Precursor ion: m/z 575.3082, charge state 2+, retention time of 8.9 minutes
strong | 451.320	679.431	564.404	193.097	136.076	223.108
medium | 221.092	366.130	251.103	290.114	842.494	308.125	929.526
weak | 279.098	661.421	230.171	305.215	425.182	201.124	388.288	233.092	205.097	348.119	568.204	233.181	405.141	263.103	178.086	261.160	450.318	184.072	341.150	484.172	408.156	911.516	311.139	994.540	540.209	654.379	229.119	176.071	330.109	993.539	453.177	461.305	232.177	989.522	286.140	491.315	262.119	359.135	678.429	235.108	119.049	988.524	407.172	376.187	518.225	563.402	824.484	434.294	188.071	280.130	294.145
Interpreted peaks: 136.076 is imm Y, 193.097 is a2, 201.124 is internal DL-CO, 221.092 is b2, 223.108 is internal YS-CO, 229.119 is internal DL, 233.092 is internal YS-H2O, 251.103 is internal YS, 279.098 is internal YD, 280.130 is a3, 290.114 is b3-H2O, 305.215 is whole tag, 308.125 is b3, 348.119 is internal SYD-H2O, 366.130 is internal SYD, 434.294 is y1-NH3, 451.320 is y1, 453.177 is b4-H2O, 564.404 is y2, 568.204 is b5-H2O, 661.421 is y3-H2O, 679.431 is y3, 824.484 is y4-H2O, 842.494 is y4, 911.516 is y5-H2O, 929.526 is y5
Top hit: GYSYDLK[TMTpro]
Certainty: 0.98
Modifications: a TMTpro tag on K7 | Chemical formula: C47[13C]7H81N9[15N]2O16 | Monoisotopic mass: 1148.6038 Da | Intensity explained: 89% | Source protein: Proteasome subunit beta type-5 (Psmb5, O55234) | Location: 201-207

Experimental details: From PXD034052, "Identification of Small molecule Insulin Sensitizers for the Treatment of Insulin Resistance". Taxon: Mus musculus. The digesting enzyme was trypsin. Acquisition: HCD on Orbitrap Eclipse.